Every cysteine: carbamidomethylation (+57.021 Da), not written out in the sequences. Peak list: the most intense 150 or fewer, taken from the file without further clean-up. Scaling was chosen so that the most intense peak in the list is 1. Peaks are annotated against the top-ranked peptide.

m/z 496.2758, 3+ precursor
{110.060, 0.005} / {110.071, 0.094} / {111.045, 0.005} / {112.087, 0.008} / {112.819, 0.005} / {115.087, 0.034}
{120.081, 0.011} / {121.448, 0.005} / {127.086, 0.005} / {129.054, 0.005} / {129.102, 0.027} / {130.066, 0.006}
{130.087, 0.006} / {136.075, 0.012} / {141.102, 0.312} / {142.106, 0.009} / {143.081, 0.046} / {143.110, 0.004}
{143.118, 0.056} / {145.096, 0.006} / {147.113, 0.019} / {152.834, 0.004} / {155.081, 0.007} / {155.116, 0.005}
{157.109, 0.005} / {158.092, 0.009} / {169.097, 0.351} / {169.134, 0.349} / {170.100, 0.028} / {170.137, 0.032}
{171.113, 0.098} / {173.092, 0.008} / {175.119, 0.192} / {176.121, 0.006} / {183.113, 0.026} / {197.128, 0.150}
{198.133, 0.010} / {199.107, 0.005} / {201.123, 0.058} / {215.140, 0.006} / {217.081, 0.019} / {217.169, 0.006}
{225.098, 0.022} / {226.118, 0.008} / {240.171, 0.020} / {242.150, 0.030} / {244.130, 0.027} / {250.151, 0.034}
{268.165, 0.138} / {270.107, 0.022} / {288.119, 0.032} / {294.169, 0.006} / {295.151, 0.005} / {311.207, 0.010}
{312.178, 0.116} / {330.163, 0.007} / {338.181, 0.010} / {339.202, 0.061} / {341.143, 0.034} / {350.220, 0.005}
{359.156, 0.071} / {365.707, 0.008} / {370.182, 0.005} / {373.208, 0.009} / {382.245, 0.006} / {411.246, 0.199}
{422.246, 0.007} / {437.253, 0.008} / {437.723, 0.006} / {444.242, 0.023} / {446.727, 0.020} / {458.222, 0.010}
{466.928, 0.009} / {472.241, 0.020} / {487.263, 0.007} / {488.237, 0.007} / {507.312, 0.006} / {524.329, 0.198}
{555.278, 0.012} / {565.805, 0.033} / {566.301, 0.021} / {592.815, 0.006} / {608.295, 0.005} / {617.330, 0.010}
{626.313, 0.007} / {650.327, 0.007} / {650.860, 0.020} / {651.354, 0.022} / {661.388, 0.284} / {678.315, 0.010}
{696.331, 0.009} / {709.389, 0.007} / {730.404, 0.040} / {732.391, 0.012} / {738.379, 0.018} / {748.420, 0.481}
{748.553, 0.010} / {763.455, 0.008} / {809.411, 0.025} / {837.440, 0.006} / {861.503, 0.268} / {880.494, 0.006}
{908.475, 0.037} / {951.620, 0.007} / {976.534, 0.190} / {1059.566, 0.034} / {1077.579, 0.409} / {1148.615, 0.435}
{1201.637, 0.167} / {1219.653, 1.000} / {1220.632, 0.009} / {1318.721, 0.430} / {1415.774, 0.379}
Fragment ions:
mz,ion
1219.653,y11
748.420,y6
1148.615,y10
1318.721,y12
1077.579,y9
1415.774,y13
169.097,b2
169.134,internal-PV-CO
141.102,a2
661.388,y5
861.503,y7
411.246,y3
524.329,y4
175.119,y1
976.534,y8
1201.637,y11-H2O
197.128,internal-PV
268.165,b3
312.178,y2
171.113,internal-VA
110.071,imm. H
359.156,internal-AATD
339.202,b4
201.123,internal-IS
143.118,internal-VA-CO
143.081,internal-AA
730.404,y6-H2O
1059.566,y9-H2O
115.087,internal-AA-CO
565.805,y10-H2O^2
288.119,internal-ATD
170.137,internal-PV-CO iso1
242.150,internal-VAA
170.100,b2 iso1
244.130,internal-AAT
183.113,internal-IS-H2O
270.107,internal-ATD-H2O
225.098,internal-SH
651.354,y12-NH3^2
650.860,y12-H2O^2
240.171,a3
217.081,internal-TD
555.278,internal-PVAATD
311.207,a4
198.133,internal-PV iso1
338.181,internal-ISH
158.092,y1-NH3
142.106,a2 iso1
365.707,y6-H2O^2
437.253,internal-SHLV
112.087,imm. R-NH3
173.092,internal-AT
226.118,internal-AAT-H2O
626.313,b7
155.081,internal-AT-H2O
422.246,y7-H2O^2
330.163,internal-TDI
176.121,y1 iso1
145.096,internal-AT-CO
294.169,y2-H2O
157.109,y1-H2O
295.151,y2-NH3
350.220,internal-HLV
Ranking:
- APVAATDISHLVHR [99%]
Modified residues: none | Calculated mass: 1485.8052 Da | Backbone bonds with an ion: 13 of 13 | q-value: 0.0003 | Protein: Nuclear autoantigenic sperm protein (NEMVEDRAFT_v1g245662, A7SJG6) | Residues: 379-392 | Measured neutral mass: 1485.806 Da

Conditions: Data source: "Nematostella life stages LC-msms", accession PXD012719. Sample organism: Nematostella vectensis. The digesting enzyme was trypsin. The mass spectrometer was Q Exactive. Multiply charged fragments may be listed at their singly charged m/z, since the data were charge-deconvoluted.